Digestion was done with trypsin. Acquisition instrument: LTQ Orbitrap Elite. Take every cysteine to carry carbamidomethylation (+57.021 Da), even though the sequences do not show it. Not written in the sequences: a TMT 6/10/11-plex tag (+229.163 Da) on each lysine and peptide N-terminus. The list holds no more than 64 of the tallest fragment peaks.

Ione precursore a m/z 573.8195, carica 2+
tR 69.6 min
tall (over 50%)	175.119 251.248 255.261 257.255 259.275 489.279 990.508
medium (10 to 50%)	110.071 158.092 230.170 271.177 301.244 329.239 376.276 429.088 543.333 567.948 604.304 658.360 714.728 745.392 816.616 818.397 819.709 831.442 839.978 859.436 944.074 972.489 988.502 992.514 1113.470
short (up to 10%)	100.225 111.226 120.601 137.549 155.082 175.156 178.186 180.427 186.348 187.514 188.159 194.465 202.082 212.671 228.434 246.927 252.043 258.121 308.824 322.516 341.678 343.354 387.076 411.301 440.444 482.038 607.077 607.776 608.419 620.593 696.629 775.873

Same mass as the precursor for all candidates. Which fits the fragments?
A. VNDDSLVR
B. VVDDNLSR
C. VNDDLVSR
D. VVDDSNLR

Best fit: D
b and y ion matches: 3 for A, 7 for B, 3 for C and 9 for D.

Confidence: almost certain, 99%
Peak annotations: 158.092 = y1-NH3; 175.119 = y1; 230.170 = tag ion; 271.177 = y2-NH3; 301.244 = a1; 329.239 = b1; 489.279 = y4; 543.333 = b3; 604.304 = y5; 658.360 = b4; 745.392 = b5; 818.397 = y7; 831.442 = a6; 859.436 = b6